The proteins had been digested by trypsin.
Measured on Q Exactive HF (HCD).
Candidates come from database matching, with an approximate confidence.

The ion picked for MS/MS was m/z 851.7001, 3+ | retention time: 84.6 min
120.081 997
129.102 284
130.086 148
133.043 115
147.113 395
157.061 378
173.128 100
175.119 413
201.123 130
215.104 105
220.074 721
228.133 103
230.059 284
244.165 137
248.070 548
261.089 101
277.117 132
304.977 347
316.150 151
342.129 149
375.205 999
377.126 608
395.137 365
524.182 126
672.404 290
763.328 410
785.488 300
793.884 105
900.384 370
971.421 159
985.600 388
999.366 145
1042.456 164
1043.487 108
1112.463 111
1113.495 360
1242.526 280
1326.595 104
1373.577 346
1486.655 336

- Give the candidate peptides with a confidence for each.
  C[+57.0215]SFEETVDVLMEAAAHGESDPMK (prob. 0.99)

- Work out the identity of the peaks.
  * 120.081 = imm F
* 129.102 = y1-H2O
* 130.086 = y1-NH3
* 133.043 = a1
* 147.113 = y1
* 173.128 = internal TV-CO
* 201.123 = internal TV
* 220.074 = a2
* 230.059 = b2-H2O
* 248.070 = b2
* 261.089 = internal ME
* 277.117 = internal FE
* 316.150 = internal TVD
* 375.205 = y3
* 377.126 = b3-H2O
* 395.137 = b3
* 524.182 = b4
* 763.328 = y7
* 900.384 = y8
* 971.421 = y9
* 1042.456 = y10
* 1113.495 = y11
* 1242.526 = y12
* 1373.577 = y13
* 1486.655 = y14

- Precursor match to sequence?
  The deviation from the calculated m/z of 851.7029 is -3.3 ppm.

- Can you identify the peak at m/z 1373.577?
  m/z: 1373.577 | Ion: y13 | Description: the last 13 residues (MEAAAHGESDPMK), charge 1+

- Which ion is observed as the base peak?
  m/z 375.205, ion y3, the last 3 residues (PMK), charge 1+.

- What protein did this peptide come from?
  DNA-directed RNA polymerase II subunit RPB1 (Polr2a, P08775), residues 1430 to 1452.